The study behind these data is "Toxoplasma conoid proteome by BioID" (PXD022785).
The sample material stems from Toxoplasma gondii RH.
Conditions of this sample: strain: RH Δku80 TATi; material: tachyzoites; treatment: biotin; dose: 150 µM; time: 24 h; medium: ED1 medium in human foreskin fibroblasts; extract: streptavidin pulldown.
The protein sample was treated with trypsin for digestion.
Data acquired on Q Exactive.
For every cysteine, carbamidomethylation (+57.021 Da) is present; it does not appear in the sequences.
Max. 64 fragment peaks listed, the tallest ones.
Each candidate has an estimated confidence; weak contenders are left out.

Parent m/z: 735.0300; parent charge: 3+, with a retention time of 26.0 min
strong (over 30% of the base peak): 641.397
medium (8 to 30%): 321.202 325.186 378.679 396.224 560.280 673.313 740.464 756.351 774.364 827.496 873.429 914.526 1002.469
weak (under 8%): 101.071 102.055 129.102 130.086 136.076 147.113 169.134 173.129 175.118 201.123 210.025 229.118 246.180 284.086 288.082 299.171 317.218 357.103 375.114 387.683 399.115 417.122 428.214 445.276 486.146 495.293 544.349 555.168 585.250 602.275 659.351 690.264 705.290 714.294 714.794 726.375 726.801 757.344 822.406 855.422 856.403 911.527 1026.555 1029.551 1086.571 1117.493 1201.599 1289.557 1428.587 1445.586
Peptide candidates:
  KDETQATVEN(deam)GDSSVPVQAVK: 0.99
Molecular formula: C91H151N25O38
Mass error: +1.4 ppm
Intensity explained: 84%
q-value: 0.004
Protein: Inner membrane complex protein 22 (BN1205_101440, B6K9S7)
Residues: 22-42
Protein's organism: Toxoplasma gondii
Labelled peaks: 101.071 -> imm(Q) | 102.055 -> imm(E) | 129.102 -> y1-H2O | 130.086 -> y1-NH3 | 147.113 -> y1 | 173.129 -> internal-TV-CO | 201.123 -> internal-TV | 229.118 -> internal-VE | 246.180 -> y2 | 288.082 -> internal-N(deam)GD | 299.171 -> internal-VQA | 317.218 -> y3 | 321.202 -> y6++ | 325.186 -> internal-PVQ | 375.114 -> internal-N(deam)GDS | 378.679 -> b7-H2O++ | 387.683 -> b7++ | 396.224 -> internal-PVQA | 417.122 -> internal-EN(deam)GD | 428.214 -> b8-H2O++ | 445.276 -> y4 | 495.293 -> internal-PVQAV | 544.349 -> y5 | 585.250 -> b5-NH3 | 602.275 -> b5 | 641.397 -> y6 | 673.313 -> b6 | 740.464 -> y7 | 756.351 -> b7-H2O | 757.344 -> b7-NH3 | 774.364 -> b7 | 827.496 -> y8 | 855.422 -> b8-H2O | 856.403 -> b8-NH3 | 873.429 -> b8 | 914.526 -> y9 | 1002.469 -> b9 | 1029.551 -> y10 | 1086.571 -> y11 | 1117.493 -> b10 | 1201.599 -> y12 | 1289.557 -> b12 | 1445.586 -> b14-H2O